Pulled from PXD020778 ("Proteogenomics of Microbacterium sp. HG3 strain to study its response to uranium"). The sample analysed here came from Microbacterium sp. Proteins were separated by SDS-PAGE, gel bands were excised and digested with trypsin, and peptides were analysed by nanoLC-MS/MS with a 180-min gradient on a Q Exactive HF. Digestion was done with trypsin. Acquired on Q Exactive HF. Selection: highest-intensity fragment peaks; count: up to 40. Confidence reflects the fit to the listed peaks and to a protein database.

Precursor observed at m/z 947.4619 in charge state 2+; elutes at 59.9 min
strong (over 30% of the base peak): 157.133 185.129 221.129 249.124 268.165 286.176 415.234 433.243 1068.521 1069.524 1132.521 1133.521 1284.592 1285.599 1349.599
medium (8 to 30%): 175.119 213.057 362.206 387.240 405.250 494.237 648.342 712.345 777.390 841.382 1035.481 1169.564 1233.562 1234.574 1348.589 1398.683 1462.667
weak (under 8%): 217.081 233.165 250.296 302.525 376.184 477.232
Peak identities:
157.133,a2
175.119,y1
185.129,b2
217.081,internal-DT
221.129,internal-TF-CO
249.124,internal-TF
268.165,b3-H2O
286.176,b3
362.206,internal-ITF
376.184,internal-FID
405.250,a4
415.234,b4-H2O
433.243,b4
477.232,internal-TFID
494.237,y4
648.342,y6-CH4SO
712.345,y6
777.390,y7-CH4SO
841.382,y7
1068.521,y10-CH4SO
1069.524,y10-CH4SO+i
1132.521,y10
1133.521,y10+i
1169.564,y11-CH4SO
1233.562,y11
1234.574,y11+i
1284.592,y12-CH4SO
1348.589,y12
Rank 1: AITFIDTPGHEAFTAM[Oxidation]R, probability 0.99
Formula: C84H128N22O26S
Explained intensity: 85%
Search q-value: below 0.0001
Observed mass: 1892.909 Da